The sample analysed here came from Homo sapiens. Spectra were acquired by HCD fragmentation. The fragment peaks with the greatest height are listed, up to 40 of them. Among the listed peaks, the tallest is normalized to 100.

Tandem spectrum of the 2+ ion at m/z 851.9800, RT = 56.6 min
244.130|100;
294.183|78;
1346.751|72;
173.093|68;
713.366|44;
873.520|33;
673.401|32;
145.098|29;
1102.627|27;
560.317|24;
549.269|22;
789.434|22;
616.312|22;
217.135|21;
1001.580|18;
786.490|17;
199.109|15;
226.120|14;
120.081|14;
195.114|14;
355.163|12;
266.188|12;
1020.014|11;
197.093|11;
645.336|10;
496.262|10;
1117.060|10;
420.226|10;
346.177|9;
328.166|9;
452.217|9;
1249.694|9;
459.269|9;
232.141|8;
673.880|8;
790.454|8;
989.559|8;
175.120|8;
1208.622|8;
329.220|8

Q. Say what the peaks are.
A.
y1 +R: 175.120
y2 +G: 232.141
y4 +QV: 459.269
y5 +T: 560.317
y6 +L: 673.401
y7 +I: 786.490
y8 +S: 873.520
y9 +Q: 1001.580
y10 +T: 1102.627
y11 +F: 1249.694
y12 +P: 1346.751
y12^2: 673.880
b2 +TA: 173.093
b3 +A: 244.130
b3-H2O: 226.120
a2: 145.098
internal-PFT-H2O: 328.166
internal-PFT: 346.177
immonium F: 120.081

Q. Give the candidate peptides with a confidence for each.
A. TAALPFTQSILTQVGR 0.99

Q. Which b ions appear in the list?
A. b2 and b3.

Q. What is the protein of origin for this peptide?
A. TBC1 domain family member 25 (TBC1D25, Q3MII6), residues 160 to 175.

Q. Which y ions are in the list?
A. y1, y2, y4, y5, y6, y7, y8, y9, y10, y11 and y12.

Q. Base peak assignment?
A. That peak, m/z 244.130, is b3: the first 3 residues (TAA), charge 1+.